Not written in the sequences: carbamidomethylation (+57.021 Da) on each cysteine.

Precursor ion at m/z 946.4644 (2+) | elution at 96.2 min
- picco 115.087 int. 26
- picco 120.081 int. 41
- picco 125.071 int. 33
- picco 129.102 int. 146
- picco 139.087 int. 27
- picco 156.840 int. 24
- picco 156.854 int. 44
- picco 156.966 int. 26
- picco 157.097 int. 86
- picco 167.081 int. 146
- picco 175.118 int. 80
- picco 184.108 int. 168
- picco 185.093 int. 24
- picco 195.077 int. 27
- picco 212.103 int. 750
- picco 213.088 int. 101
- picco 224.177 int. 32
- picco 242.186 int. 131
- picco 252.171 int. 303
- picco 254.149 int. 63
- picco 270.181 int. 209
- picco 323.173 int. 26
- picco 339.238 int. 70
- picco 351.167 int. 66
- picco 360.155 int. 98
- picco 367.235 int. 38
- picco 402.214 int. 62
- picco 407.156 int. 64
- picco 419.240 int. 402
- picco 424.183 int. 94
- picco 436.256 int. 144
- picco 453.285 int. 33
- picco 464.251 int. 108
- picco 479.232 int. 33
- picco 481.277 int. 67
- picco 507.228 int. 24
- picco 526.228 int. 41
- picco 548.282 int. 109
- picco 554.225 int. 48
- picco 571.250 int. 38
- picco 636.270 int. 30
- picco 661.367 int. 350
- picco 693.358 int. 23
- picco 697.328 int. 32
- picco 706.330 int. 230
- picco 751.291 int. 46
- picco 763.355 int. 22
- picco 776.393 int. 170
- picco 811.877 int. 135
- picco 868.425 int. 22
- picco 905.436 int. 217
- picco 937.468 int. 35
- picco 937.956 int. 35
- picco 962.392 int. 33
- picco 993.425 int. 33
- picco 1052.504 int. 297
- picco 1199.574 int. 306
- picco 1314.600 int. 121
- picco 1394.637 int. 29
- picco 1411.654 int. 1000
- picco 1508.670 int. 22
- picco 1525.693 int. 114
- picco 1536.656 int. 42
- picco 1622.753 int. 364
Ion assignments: y11 1411.65 | PN internal 212.10 | y3 419.24 | y13 1622.75 | y5 661.37 | y9 1199.57 | b2-H2O 252.17 | y8 1052.50 | y11²⁺ 706.33 | y7 905.44 | b2 270.18 | y6 776.39 | PN-CO internal 184.11 | a1 129.10 | y13²⁺ 811.88 | a2 242.19 | y10 1314.60 | y12 1525.69 | y4 548.28 | b4-NH3 464.25 | PD internal 213.09 | PDF internal 360.16 | PNPD internal 424.18 | b1 157.10 | y1 175.12 | a3 339.24 | b4 481.28 | y3-NH3 402.21 | PDFFED internal 751.29 | immonium F 120.08 | PNPDF internal 571.25 | b3 367.24 | p-NH3²⁺ 937.96 | p-H2O²⁺ 937.47 | a4 453.29 | y11-H2O²⁺ 697.33 | PDFFE internal 636.27 | y11-NH3 1394.64 | PDFF internal 507.23 | PD-CO internal 185.09 | b6 693.36 | y14²⁺ 868.43 | y12-NH3 1508.67 | y12²⁺ 763.36
Putative peptide: (+27.99)-KIPNPDFFEDLEPFR [65%]; or K(+27.99)IPNPDFFEDLEPFR [25%]
Source protein: Calnexin (CANX, P27824)
Residues: 401-415

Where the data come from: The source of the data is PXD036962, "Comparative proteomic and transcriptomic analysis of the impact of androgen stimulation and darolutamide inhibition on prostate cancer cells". The sample material stems from Homo sapiens. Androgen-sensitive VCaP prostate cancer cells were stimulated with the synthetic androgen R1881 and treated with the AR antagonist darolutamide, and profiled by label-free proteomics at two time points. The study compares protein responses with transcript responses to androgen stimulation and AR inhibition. Sample conditions: strain: VCaP; material: prostate cancer cell line. The sample was digested using trypsin. Mass spectrometer: Q Exactive Plus. Fragmentation method: HCD.